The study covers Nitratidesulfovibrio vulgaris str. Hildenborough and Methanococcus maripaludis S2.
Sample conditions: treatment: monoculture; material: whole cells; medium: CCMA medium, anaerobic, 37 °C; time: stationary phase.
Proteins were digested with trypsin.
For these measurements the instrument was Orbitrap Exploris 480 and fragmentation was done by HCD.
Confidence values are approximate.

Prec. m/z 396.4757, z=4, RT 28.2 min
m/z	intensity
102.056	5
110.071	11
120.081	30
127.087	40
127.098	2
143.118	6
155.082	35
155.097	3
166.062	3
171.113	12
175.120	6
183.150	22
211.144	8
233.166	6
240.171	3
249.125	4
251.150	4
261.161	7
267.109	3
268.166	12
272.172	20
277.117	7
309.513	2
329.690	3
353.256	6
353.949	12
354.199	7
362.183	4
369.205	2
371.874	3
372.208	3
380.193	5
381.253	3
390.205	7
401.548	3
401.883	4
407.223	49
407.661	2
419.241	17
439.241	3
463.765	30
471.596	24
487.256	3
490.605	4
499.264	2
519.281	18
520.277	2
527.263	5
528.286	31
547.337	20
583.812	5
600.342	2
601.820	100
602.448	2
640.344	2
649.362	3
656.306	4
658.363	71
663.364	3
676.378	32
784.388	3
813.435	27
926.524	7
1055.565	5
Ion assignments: 102.056 -> imm(E), 110.071 -> imm(H), 120.081 -> imm(F), 127.087 -> internal GP-CO, 143.118 -> a2, 155.082 -> internal GP, 171.113 -> b2, 175.120 -> y1, 183.150 -> internal PL-CO, 211.144 -> internal PL, 233.166 -> internal LF-CO, 240.171 -> a3, 249.125 -> internal FE-CO, 251.150 -> internal IH, 261.161 -> internal LF, 267.109 -> internal HE, 268.166 -> b3, 272.172 -> y2, 277.117 -> internal FE, 309.513 -> y7(3+), 329.690 -> y5-H2O(2+), 353.256 -> a4, 353.949 -> y11(4+), 354.199 -> y11(4+) iso1, 362.183 -> internal EIH-H2O, 380.193 -> internal EIH, 381.253 -> b4, 390.205 -> internal LFE, 401.548 -> y9(3+), 401.883 -> y9(3+) iso1, 407.223 -> y6(2+), 419.241 -> y3, 439.241 -> y10(3+), 463.765 -> y7(2+), 471.596 -> y11(3+), 487.256 -> internal PLFE, 490.605 -> y12(3+), 519.281 -> y8-H2O(2+), 527.263 -> internal FEIH, 528.286 -> y8(2+), 547.337 -> y4, 600.342 -> internal PLFEI, 601.820 -> y9(2+), 649.362 -> y10-H2O(2+), 658.363 -> y10(2+), 676.378 -> y5, 813.435 -> y6, 926.524 -> y7, 1055.565 -> y8
ID: IGPLFEIHEKFPR [99%]
PTMs: none; Calculated monoisotopic mass: 1581.8667 Da; Precursor mass error: +4.4 ppm; Explained intensity: 95%; Cleavages seen: 12 of 12; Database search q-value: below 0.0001